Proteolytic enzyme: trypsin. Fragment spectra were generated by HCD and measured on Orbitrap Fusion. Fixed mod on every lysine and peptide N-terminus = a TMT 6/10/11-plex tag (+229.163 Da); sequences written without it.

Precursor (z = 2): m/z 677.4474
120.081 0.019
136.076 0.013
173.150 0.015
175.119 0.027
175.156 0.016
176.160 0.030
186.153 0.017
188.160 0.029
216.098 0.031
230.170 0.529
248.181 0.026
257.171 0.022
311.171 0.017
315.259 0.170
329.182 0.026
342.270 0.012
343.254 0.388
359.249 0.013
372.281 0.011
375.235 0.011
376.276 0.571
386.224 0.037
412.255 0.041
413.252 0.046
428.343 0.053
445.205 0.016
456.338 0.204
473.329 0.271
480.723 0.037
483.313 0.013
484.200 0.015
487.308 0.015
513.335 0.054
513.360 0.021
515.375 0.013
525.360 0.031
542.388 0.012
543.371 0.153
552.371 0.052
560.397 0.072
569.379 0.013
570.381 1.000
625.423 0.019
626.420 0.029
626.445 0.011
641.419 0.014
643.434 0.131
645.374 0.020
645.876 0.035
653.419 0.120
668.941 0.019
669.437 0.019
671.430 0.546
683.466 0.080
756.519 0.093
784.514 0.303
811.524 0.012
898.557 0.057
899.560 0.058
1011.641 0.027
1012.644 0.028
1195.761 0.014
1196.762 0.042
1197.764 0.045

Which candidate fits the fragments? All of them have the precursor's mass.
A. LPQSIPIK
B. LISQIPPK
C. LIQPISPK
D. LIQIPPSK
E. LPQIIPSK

B, that is, LISQIPPK. Matching the b and y ions to the spectrum gives 3 for A, 12 for B, 6 for C, 5 for D and 3 for E.

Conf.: high
Peak annotations:
* 216.098 = internal-SQ
* 230.170 = whole tag
* 311.171 = internal-ISQ-H2O
* 315.259 = a1
* 329.182 = internal-ISQ
* 343.254 = b1
* 359.249 = y1-NH3
* 376.276 = y1
* 428.343 = a2
* 456.338 = b2
* 473.329 = y2
* 515.375 = a3
* 525.360 = b3-H2O
* 543.371 = b3
* 552.371 = y3-H2O
* 570.381 = y3
* 643.434 = a4
* 653.419 = b4-H2O
* 668.941 = parent-NH3^2
* 669.437 = parent-NH3^2 13C
* 671.430 = b4
* 683.466 = y4
* 756.519 = a5
* 784.514 = b5
* 811.524 = y5
* 898.557 = y6
* 899.560 = y6 13C
* 1011.641 = y7
* 1012.644 = y7 13C